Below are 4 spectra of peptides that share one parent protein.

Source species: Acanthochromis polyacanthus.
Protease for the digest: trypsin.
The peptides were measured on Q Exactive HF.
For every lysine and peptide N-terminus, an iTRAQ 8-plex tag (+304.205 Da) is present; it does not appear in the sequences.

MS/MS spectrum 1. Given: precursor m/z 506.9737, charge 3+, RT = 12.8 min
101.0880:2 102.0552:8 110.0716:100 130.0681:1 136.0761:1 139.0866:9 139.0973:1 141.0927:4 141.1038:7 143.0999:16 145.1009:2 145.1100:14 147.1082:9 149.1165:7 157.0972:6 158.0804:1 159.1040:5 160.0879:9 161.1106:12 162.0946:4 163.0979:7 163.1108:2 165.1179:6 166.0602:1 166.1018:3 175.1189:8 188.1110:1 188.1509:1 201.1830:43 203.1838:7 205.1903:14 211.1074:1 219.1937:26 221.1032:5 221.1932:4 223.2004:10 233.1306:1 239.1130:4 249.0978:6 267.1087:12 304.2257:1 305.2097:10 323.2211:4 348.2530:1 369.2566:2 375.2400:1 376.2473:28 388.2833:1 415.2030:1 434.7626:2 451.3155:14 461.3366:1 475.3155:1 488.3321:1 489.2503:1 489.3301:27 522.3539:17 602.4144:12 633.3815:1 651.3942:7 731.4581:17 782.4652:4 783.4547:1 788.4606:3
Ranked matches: {"AIIEHEAK": 0.99}
Annotation: 102.0552 imm. E | 110.0716 imm. H | 239.1130 EH-28 internal | 249.0978 EH-18 internal | 267.1087 EH internal | 305.2097 whole tag | 348.2530 a(1) | 376.2473 b(1) | 434.7626 b(5)^2 | 451.3155 y(1) | 461.3366 a(2) | 489.3301 b(2) | 522.3539 y(2) | 602.4144 b(3) | 633.3815 y(3)-18 | 651.3942 y(3) | 731.4581 b(4) | 788.4606 y(4)

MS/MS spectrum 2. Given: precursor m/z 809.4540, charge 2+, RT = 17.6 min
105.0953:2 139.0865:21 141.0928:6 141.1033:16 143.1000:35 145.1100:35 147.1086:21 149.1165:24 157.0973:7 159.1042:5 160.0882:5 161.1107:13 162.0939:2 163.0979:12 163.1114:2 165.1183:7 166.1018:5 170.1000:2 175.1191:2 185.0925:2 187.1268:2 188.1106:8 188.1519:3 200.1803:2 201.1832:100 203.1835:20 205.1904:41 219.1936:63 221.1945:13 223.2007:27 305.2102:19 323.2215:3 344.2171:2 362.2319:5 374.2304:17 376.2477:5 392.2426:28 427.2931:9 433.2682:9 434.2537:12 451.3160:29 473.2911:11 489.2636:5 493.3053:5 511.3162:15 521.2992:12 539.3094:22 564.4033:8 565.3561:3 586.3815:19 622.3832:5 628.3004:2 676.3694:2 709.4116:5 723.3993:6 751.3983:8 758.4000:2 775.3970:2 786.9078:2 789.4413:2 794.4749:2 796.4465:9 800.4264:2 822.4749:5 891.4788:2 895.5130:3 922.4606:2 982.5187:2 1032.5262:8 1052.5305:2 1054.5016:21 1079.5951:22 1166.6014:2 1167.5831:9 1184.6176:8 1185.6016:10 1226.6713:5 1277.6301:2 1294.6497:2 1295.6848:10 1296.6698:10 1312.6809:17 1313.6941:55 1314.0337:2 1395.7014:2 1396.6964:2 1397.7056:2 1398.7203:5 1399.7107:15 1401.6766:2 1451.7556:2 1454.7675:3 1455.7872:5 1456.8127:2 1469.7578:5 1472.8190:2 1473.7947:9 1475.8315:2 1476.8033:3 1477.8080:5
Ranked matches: {"SFPSVSSGNK": 0.99}
Annotation: 305.2102 whole tag | 392.2426 b(1) | 451.3160 y(1) | 511.3162 a(2) | 521.2992 b(2)-18 | 539.3094 b(2) | 565.3561 y(2) | 622.3832 y(3) | 709.4116 y(4) | 723.3993 b(4) | 796.4465 y(5) | 822.4749 b(5) | 891.4788 b(6)-18 | 895.5130 y(6) | 1079.5951 y(8) | 1167.5831 b(9) | 1226.6713 y(9)

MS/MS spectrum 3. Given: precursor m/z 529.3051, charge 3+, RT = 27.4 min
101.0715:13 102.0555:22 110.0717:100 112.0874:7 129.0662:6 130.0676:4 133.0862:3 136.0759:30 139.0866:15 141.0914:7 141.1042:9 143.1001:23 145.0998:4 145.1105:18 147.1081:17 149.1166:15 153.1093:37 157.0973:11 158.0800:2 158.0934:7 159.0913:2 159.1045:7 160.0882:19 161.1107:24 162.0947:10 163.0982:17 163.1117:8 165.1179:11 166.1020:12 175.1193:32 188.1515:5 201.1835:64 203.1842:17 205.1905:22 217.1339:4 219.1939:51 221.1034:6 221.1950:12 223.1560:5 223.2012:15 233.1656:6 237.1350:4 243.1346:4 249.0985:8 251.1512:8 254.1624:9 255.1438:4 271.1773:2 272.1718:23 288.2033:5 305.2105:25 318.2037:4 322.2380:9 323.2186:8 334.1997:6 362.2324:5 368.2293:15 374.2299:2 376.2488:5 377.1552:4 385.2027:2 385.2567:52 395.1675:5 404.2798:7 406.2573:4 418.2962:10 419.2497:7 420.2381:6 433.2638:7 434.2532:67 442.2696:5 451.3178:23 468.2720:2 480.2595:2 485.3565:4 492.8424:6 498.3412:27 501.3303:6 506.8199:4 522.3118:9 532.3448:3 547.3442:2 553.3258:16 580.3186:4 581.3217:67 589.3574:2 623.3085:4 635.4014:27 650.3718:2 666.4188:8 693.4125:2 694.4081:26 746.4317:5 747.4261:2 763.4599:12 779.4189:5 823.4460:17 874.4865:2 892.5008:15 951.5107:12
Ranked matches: {"EFIEQHLPRI": 0.99}
Annotation: 101.0715 imm. Q | 102.0555 imm. E | 110.0717 imm. H | 112.0874 imm. R-17 | 271.1773 y(2)-17 | 288.2033 y(2) | 305.2105 whole tag | 318.2037 y(5)^2 | 368.2293 y(3)-17 | 377.1552 EQH-18 internal | 385.2567 y(3) | 395.1675 EQH internal | 406.2573 a(1) | 434.2532 b(1) | 498.3412 y(4) | 553.3258 a(2) | 581.3217 b(2) | 635.4014 y(5) | 666.4188 a(3) | 694.4081 b(3) | 746.4317 y(6)-17 | 763.4599 y(6) | 823.4460 b(4) | 874.4865 y(7)-18 | 892.5008 y(7) | 951.5107 b(5)

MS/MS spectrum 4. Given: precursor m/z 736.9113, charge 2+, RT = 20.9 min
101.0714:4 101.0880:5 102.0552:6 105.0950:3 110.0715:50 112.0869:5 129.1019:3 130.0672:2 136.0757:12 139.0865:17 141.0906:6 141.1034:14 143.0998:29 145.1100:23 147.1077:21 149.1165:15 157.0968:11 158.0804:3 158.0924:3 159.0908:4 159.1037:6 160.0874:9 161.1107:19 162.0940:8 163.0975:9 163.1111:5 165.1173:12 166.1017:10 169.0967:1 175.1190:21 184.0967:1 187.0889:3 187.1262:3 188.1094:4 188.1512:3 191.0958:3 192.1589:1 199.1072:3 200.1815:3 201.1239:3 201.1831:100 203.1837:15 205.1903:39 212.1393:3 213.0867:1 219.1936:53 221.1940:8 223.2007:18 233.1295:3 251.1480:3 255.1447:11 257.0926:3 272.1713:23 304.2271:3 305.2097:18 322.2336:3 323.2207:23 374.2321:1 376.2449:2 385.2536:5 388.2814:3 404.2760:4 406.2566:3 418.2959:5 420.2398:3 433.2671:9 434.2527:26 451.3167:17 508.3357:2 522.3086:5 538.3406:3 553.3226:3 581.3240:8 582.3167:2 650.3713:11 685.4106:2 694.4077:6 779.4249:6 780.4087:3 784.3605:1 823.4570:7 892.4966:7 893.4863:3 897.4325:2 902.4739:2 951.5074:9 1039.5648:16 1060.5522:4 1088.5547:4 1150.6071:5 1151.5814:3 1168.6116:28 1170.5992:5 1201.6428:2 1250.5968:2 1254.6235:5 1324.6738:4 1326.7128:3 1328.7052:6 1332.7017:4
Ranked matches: {"EFIEQHLPR": 0.99}
Annotation: 101.0714 imm. Q | 102.0552 imm. E | 110.0715 imm. H | 112.0869 imm. R-17 | 158.0924 y(1)-17 | 175.1190 y(1) | 255.1447 y(2)-17 | 272.1713 y(2) | 305.2097 whole tag | 385.2536 y(3) | 406.2566 a(1) | 434.2527 b(1) | 522.3086 y(4) | 553.3226 a(2) | 581.3240 b(2) | 650.3713 y(5) | 694.4077 b(3) | 779.4249 y(6) | 823.4570 b(4) | 892.4966 y(7) | 951.5074 b(5) | 1039.5648 y(8) | 1088.5547 b(6) | 1201.6428 b(7)

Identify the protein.
palmitoyl-protein hydrolase (A0A3Q1EQV5).

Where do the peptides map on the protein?
AIIEHEAK (101-108), SFPSVSSGNK (154-163), EFIEQHLPR (221-229), EFIEQHLPRI (221-230).

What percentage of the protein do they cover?
Of the 230 residues in the protein, the peptides cover 28, or 12%.